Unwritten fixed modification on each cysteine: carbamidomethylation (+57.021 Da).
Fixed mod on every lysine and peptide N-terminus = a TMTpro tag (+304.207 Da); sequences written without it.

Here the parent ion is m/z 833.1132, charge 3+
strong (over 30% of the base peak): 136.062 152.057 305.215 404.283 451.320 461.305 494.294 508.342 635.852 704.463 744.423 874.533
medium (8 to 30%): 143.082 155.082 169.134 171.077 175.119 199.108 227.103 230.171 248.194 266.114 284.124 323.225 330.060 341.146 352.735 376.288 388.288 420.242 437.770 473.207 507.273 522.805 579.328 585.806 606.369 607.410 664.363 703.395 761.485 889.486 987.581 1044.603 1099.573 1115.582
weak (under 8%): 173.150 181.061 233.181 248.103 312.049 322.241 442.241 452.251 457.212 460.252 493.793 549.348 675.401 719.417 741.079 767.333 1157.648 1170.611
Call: VGP[Oxidation]P[Oxidation]GPSGNAGP[Oxidation]P[Oxidation]GP[Oxidation]P[Oxidation]GPVGK [75%]
Observed mass: 2496.318 Da
Peak labels: 143.082 (GP[Oxidation]-28 internal); 155.082 (GP internal); 171.077 (GP[Oxidation] internal); 199.108 (P[Oxidation]P[Oxidation]-28 internal); 227.103 (P[Oxidation]P[Oxidation] internal); 284.124 (GP[Oxidation]P[Oxidation] internal); 305.215 (intact tag); 341.146 (GP[Oxidation]P[Oxidation]G internal); 352.735 (y4^2); 376.288 (a1); 404.283 (b1); 437.770 (y6^2); 451.320 (y1); 461.305 (b2); 494.294 (y7^2); 508.342 (y2); 522.805 (y8^2); 579.328 (y9^2); 607.410 (y3); 635.852 (y10^2); 664.363 (y11^2); 704.463 (y4); 744.423 (b5); 761.485 (y5); 874.533 (y6); 987.581 (y7); 1044.603 (y8); 1099.573 (b9); 1157.648 (y9); 1170.611 (b10)

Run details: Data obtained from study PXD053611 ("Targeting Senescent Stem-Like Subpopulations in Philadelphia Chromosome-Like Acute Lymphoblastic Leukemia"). organism=Mus musculus. Sample details: run type: fraction series; material: leukemia cells from xenograft; health: CRLF2-rearranged Ph-like B-cell acute lymphoblastic leukemia; treatment: ruxolitinib in vivo; extract: TiO2 phosphopeptide enrichment; mixed channels: ruxolitinib 0, 3, 7, 28, 56 days in two xenograft models; fraction: 11. The protease here was trypsin. MS/MS on Q Exactive HF, fragmentation by HCD.